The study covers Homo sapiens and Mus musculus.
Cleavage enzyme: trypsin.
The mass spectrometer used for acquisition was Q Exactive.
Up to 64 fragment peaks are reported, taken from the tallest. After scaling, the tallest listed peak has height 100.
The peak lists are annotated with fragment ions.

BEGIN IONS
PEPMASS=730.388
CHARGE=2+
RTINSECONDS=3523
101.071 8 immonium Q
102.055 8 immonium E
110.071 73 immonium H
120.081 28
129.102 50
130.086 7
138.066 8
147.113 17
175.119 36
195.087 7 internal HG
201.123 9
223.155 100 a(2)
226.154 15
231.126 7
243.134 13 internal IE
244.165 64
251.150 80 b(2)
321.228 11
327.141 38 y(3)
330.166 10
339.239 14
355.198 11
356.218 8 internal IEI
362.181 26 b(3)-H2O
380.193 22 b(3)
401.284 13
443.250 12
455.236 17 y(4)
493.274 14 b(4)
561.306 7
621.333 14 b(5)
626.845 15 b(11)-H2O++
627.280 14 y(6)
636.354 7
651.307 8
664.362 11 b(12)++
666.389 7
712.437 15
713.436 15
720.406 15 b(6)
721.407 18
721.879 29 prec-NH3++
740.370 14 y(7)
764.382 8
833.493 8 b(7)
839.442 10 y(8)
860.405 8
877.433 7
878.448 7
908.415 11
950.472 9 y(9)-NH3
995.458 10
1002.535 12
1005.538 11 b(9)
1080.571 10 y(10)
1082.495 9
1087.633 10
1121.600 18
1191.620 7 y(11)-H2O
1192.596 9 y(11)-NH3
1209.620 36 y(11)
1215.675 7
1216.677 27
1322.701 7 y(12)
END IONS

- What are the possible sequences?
  #1 HIEIQVLGDKHGN (prob. 0.99)